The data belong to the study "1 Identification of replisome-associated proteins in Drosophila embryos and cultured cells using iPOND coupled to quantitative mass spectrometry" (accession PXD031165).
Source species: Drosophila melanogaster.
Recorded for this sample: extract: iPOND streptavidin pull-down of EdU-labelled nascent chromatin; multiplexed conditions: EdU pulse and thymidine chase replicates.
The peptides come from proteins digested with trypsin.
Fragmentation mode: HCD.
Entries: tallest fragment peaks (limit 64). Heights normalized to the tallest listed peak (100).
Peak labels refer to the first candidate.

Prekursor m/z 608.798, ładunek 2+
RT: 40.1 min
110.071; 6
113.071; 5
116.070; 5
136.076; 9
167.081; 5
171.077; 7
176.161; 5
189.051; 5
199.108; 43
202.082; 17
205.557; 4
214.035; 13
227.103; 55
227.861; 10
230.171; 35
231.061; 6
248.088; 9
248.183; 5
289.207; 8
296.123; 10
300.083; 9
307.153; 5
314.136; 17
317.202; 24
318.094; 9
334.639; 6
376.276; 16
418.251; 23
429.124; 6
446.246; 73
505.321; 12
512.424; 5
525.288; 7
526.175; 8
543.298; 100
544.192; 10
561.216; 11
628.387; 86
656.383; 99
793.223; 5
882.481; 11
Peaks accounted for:
ion	m/z
internal-EP-CO	199.108
internal-SN	202.082
internal-EP	227.103
cleaved tag	230.171
y(2)-NH3	231.061
y(2)	248.088
a(1)	289.207
internal-PES-H2O	296.123
internal-PES	314.136
b(1)	317.202
y(3)-NH3	318.094
a(2)	418.251
b(2)	446.246
b(3)-H2O	525.288
b(3)	543.298
y(5)-NH3	544.192
y(5)	561.216
a(4)	628.387
b(4)	656.383
b(6)	882.481
Sequences that fit:
* [TMT6plex]-SEPIPESND (very high)
PTMs: a TMT 6/10/11-plex tag on the N-terminus
Molecular formula: C48[13C]4H82N11[15N]O21
Cleavages seen: 6 of 8
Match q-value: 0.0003
Neutral mass: 1215.581 Da
Specificity: one end was not made by the enzyme